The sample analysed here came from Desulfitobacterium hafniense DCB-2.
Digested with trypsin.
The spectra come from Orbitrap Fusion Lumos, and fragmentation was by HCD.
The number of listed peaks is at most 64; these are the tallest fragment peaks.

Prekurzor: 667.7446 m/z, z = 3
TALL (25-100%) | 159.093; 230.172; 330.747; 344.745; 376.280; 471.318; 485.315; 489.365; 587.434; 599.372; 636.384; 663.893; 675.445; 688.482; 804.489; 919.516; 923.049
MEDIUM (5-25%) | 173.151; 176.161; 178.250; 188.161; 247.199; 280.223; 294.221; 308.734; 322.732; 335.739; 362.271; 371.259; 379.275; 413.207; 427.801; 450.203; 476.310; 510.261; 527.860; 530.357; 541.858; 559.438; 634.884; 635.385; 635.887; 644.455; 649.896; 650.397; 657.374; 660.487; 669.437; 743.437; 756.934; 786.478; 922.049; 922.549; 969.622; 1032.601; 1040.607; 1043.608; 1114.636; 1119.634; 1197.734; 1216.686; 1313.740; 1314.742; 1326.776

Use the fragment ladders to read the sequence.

The precursor ion at m/z 667.7446 carries charge 3+, so its neutral mass is 2000.212 Da.

In the y series, reading runs from the C-terminus and begins at water plus a proton (19.018):
y1 376.280: +357.262 = K(+229.16)
y2 489.365: +113.085 = L/I
y3 675.445: +186.080 = W
y4 804.489: +129.044 = E
y5 919.516: +115.027 = D
y6 1032.601: +113.085 = L/I
y7 1119.634: +87.033 = S
y8 1216.686: +97.052 = P
y9 1313.740: +97.054 = P
Delta (MH+ - last y): 687.48 = a gap, perhaps K(+229.16) + T, after taking off the terminal +229.16

b ions: N-terminus first, starting mass one proton (1.007):
b1 587.434: +586.427 = K(+229.16) with the terminal +229.16
b2 688.482: +101.048 = T
b? 969.622: +281.140 = an unresolved gap
b? 1197.734: +228.112 = a gap, perhaps D + L/I, or E + V, or M + P
b? 1326.776: +129.042 = E
Taking water and the last b ion from MH+ leaves 656.43 = an unresolved gap

The matching sequence is [TMT6plex]-K[TMT6plex]TPPSIDEWLK[TMT6plex], which has a calculated mass of 2000.191 Da. The mass differences alone cannot distinguish L from I.

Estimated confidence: confident
Fragment assignments:
ion	m/z
immonium W	159.093
whole tag	230.172
b1++	294.221
b2-H2O++	335.739
b2++	344.745
y1	376.280
internal-PSID	413.207
b5-H2O++	476.310
b5++	485.315
y2	489.365
internal-PPSID	510.261
b6++	541.858
a1	559.438
b1	587.434
b7++	599.372
y9++	657.374
a2	660.487
b8++	663.893
y3	675.445
b2	688.482
b9++	756.934
y4-H2O	786.478
y4	804.489
y5	919.516
b5	969.622
y6	1032.601
y7	1119.634
b7	1197.734
y8	1216.686
y9	1313.740
y9 iso1	1314.742
b8	1326.776